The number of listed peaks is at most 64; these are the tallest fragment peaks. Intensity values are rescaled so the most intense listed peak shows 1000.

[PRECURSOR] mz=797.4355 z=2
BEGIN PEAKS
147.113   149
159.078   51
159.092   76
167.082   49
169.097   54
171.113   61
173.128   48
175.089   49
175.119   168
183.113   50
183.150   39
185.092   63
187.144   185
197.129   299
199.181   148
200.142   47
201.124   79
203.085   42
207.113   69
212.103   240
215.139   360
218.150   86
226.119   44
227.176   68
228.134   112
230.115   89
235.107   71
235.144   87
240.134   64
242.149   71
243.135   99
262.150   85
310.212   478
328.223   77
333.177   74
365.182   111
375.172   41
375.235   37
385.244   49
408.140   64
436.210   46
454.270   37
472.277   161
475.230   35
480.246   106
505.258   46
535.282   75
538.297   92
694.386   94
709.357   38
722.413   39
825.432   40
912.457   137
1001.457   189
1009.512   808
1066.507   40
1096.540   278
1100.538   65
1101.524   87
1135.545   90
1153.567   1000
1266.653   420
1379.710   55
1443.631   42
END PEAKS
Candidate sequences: {"ITILGSPSMGVYLSR": "secure"}
Modifications: none; Precursor mass error: -2.0 ppm; Matched intensity: 66%; Neutral mass: 1592.856 Da
Fragment assignments: SP-H2O internal (167.082), LG internal (171.113), LS-CO internal (173.128), y1 (175.119), LS-H2O internal (183.113), SP internal (185.092), a2 (187.144), b2-H2O (197.129), IL-CO internal (199.181), LS internal (201.124), b2 (215.139), IL internal (227.176), y2 (262.150), b3-H2O (310.212), b3 (328.223), SMGV internal (375.172), y3 (375.235), TILG internal (385.244), y9++ (505.258), y4 (538.297), y6 (694.386), y7 (825.432), y8 (912.457), y9 (1009.512), y10 (1096.540), y11-H2O (1135.545), y11 (1153.567), y12 (1266.653)

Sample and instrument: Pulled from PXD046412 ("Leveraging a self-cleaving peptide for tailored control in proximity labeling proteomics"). Organism(s): Homo sapiens. Recorded for this sample: material: cells; extract: streptavidin pull-down of biotinylated proteins. Proteins were subjected to digestion with trypsin. Data were collected on Q Exactive HF. Peaks come from MaxQuant's processed lists, in which most multiply charged fragments are given as 1+.